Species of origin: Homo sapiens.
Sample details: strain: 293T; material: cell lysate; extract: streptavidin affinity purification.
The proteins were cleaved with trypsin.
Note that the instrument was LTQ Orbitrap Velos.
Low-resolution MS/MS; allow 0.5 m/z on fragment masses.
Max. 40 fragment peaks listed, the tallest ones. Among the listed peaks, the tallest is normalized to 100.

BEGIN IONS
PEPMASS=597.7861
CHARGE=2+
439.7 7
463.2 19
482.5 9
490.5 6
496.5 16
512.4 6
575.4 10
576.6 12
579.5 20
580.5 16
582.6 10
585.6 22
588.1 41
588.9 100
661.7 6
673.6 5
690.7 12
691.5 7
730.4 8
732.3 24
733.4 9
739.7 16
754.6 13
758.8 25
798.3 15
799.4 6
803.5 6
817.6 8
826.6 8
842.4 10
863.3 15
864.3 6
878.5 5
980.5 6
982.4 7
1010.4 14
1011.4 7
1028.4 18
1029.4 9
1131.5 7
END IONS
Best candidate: R(+10)WSYEMFR(+10)
Probability correct: 0.99
Mods: a heavy SILAC label on R1 and a heavy SILAC label on R8 | Error: +1.8 ppm | Bond coverage: 5 of 7 | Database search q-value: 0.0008 | Source protein: Acetyl-CoA carboxylase 1 (ACACA, Q13085) | Protein positions: 139-146 | Stretches of unproven order: S3-E5
Fragment assignments: 463.2 (y3 +MFR(+10)); 842.4 (y6 +SYE); 1028.4 (y7 +W); 732.3 (b5); 863.3 (b6 +M); 1010.4 (b7 +F); 982.4 (a7); 588.9 (precursor-H2O^2); 733.4 (b5+i); 864.3 (b6+i); 1029.4 (y7+i)